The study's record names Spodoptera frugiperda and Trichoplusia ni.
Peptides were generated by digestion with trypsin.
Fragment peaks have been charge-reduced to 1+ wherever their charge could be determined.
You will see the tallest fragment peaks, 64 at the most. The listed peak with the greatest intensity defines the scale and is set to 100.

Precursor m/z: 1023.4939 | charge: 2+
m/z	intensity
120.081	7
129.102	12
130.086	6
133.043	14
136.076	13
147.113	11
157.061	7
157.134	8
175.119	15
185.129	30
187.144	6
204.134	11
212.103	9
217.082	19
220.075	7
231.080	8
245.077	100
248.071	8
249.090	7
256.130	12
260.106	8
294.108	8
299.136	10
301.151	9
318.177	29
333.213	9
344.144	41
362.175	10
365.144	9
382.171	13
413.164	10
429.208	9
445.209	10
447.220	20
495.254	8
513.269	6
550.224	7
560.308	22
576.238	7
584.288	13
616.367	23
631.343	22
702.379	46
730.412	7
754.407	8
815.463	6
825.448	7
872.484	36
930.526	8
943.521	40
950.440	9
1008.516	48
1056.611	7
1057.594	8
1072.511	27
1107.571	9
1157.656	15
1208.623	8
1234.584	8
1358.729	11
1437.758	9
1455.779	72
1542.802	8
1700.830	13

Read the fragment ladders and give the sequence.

Given a precursor m/z of 1023.4939 and a charge of 2+, the neutral mass equals 2044.973 Da.

Starting from water plus a proton (19.018), the y series reads from the C-terminus:
y1 147.113: +128.095 = K
y2 204.134: +57.021 = G
y3 318.177: +114.043 = N
y4 447.220: +129.043 = E
y5 560.308: +113.088 = L/I
y6 631.343: +71.035 = A
y7 702.379: +71.036 = A
y8 815.463: +113.084 = L/I
y9 872.484: +57.021 = G
y10 943.521: +71.037 = A
y11 1056.611: +113.090 = L/I
y12 1157.656: +101.045 = T
y 1358.729: +201.073 = a gap, perhaps N + S
y 1455.779: +97.050 = P
y 1542.802: +87.023 = S
Mass difference, last y ion to MH+: 503.18 = an unresolved gap

b series | from N-terminus | start H+ (1.007):
b2 245.077: +244.070 = a gap, perhaps D + E, or M(+15.99) + P
b3 344.144: +99.067 = V

Across the two ladders, b 344.144 to the complement of y 1542.802: 160.04 = C(+57.02)

Partial sequence: [gap 244.070]VC(cam)SP[gap 201.073]TLAGLAALENGK. I and L are not distinguished.

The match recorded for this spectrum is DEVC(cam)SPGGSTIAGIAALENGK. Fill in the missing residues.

244.070 = DE (calculated 244.070)
201.073 = GGS (calculated 201.075)
Total: 2044.974 Da calculated, 2044.973 Da from the precursor.

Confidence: confident, 99%
Peak annotations: {"129.10": "y1-H2O", "130.09": "y1-NH3", "133.04": "immonium C(cam)", "147.11": "y1", "157.13": "internal-IA-CO", "185.13": "internal-IA", "204.13": "y2", "212.10": "internal-PGG", "217.08": "a2", "220.08": "internal-C(cam)S-CO", "245.08": "b2", "248.07": "internal-C(cam)S", "260.11": "internal-VC(cam)", "299.14": "internal-SPGG", "301.15": "y3-NH3", "318.18": "y3", "344.14": "b3", "429.21": "y4-H2O", "447.22": "y4", "513.27": "internal-PGGSTI", "560.31": "y5", "631.34": "y6", "702.38": "y7", "815.46": "y8", "872.48": "y9", "943.52": "y10", "1056.61": "y11", "1157.66": "y12", "1358.73": "y15", "1437.76": "y16-H2O", "1455.78": "y16", "1542.80": "y17"}